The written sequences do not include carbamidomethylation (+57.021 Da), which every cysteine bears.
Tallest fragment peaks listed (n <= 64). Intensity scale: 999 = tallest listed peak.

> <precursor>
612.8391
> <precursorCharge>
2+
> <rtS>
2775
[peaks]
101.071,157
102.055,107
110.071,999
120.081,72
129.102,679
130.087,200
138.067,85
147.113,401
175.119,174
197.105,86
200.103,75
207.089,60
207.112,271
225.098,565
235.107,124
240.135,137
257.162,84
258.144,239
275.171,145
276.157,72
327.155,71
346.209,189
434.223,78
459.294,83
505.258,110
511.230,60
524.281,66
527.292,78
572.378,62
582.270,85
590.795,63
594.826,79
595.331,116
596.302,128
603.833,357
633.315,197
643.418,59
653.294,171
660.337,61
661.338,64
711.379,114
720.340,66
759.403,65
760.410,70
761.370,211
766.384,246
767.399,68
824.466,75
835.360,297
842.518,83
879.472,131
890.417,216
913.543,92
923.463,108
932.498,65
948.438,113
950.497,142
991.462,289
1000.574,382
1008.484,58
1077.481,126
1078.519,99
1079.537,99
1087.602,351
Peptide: HSSAGAAALLAQK, 99%
Modified residues: none
Formula: C52H89N17O17
Theoretical neutral mass: 1223.6622 Da
Backbone bonds with an ion: 11 of 12
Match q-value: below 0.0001
Observed mass: 1223.664 Da
Explained peaks: imm(Q) at 101.071; imm(H) at 110.071; y1-H2O at 129.102; y1-NH3 at 130.087; y1 at 147.113; a2 at 197.105; int. AQ at 200.103; b2-H2O at 207.089; b2 at 225.098; y2-H2O at 257.162; y2-NH3 at 258.144; y2 at 275.171; b8++ at 327.155; y3 at 346.209; y4 at 459.294; b6 at 511.230; y5 at 572.378; b7 at 582.270; p-H2O++ at 603.833; y6 at 643.418; b8 at 653.294; b9 at 766.384; y9 at 842.518; b10 at 879.472; y10 at 913.543; b11-H2O at 932.498; b11 at 950.497; y11 at 1000.574; y12 at 1087.602
Likely interfering peptide: SFTEQQAQMR (2+), giving y1 at 175.119; b2 at 235.107; y4 at 505.258; y5 at 633.315; y6 at 761.370; y7 at 890.417; y8 at 991.462

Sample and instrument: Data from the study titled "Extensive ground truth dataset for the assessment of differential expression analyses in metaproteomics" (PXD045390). Enzyme used for proteolysis: trypsin. The instrument was Orbitrap Exploris 480, and the fragmentation method was HCD.